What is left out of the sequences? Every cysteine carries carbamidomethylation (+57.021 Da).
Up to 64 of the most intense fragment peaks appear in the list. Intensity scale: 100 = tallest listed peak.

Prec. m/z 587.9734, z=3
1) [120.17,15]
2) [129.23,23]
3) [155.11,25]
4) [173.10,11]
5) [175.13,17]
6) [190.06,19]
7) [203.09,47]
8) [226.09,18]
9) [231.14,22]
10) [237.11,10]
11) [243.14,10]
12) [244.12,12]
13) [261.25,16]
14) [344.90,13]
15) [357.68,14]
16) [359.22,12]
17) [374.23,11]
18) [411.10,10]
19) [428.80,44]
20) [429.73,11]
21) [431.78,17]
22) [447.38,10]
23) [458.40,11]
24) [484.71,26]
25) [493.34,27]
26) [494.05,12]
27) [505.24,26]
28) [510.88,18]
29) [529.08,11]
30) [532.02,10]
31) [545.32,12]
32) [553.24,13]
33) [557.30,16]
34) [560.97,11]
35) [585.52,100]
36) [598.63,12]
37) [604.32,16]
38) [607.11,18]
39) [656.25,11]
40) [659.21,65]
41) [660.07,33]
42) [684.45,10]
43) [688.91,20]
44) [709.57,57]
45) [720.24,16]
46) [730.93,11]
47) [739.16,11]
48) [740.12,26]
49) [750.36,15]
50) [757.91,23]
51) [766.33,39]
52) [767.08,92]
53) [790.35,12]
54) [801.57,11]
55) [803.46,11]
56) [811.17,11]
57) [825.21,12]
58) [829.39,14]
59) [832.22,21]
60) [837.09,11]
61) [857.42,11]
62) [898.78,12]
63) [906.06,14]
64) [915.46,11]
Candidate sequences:
1. VMNTFIAEPAASGAARR (confidence 99%)
Formula: C75H124N24O23S; Calculated mass: 1760.8992 Da; Matched intensity: 36%; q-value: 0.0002; Precursor neutral mass: 1760.898 Da
Annotation:
- 120.17: immonium F
- 175.13: y(1)
- 203.09: a(2)
- 231.14: b(2)
- 428.80: y(9)(2+)
- 493.34: y(10)(2+) or b(9)-H2O(2+)
- 529.08: y(11)(2+) or b(10)-H2O(2+)
- 585.52: y(12)(2+)
- 659.21: y(13)(2+)
- 709.57: y(14)(2+)
- 766.33: y(15)(2+)
- 832.22: y(16)(2+)

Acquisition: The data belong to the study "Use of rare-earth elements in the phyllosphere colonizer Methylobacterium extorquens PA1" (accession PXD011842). Species of origin: Methylorubrum extorquens PA1. Sample conditions: strain: PA1; material: bacterial cells. Enzyme: trypsin. Setup: Orbitrap Fusion, HCD. Fragments were measured at unit resolution, so match them within 0.5 m/z.